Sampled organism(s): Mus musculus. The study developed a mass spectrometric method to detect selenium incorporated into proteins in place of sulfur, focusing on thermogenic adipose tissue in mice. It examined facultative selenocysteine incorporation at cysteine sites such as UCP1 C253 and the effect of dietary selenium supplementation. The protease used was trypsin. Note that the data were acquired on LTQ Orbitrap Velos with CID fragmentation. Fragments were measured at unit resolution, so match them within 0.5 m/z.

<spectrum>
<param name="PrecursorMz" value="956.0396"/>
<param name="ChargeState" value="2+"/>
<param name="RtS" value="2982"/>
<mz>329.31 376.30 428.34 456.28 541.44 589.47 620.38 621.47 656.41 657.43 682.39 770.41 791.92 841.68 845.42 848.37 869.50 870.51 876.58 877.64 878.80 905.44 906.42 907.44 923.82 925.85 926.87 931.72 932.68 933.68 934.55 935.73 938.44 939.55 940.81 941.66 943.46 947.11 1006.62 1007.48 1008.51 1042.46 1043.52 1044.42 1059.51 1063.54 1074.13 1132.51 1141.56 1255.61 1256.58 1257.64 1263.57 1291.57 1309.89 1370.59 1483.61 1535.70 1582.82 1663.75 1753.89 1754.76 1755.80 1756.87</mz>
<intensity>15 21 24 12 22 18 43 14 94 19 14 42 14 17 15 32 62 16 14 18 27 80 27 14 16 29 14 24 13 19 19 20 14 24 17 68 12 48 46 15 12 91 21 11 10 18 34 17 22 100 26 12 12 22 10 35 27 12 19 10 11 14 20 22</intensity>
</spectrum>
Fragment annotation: {"376.30": "y1", "620.38": "y3", "848.37": "y4", "905.44": "y5", "1042.46": "y6", "1141.56": "y7", "1255.61": "y8", "1370.59": "y9", "1483.61": "y10", "1582.82": "y11", "791.92": "y11++", "329.31": "b1", "428.34": "b2", "541.44": "b3", "656.41": "b4", "770.41": "b5", "869.50": "b6", "1006.62": "b7", "1063.54": "b8", "1291.57": "b9", "1535.70": "b11", "947.11": "precursor-H2O++", "621.47": "y3 isotope", "657.43": "b4 isotope", "870.51": "b6 isotope", "906.42": "y5 isotope", "1007.48": "b7 isotope", "1043.52": "y6 isotope", "1256.58": "y8 isotope"}
Top hit: (tmt)-VVIDNVHGC(nem)PFK(tmt) (firm)
Chemical formula: C82[13C]8H141N19[15N]2O22S | Precursor error: +8.2 ppm | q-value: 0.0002 | Organism: Mus musculus | Neutral mass: 1910.065 Da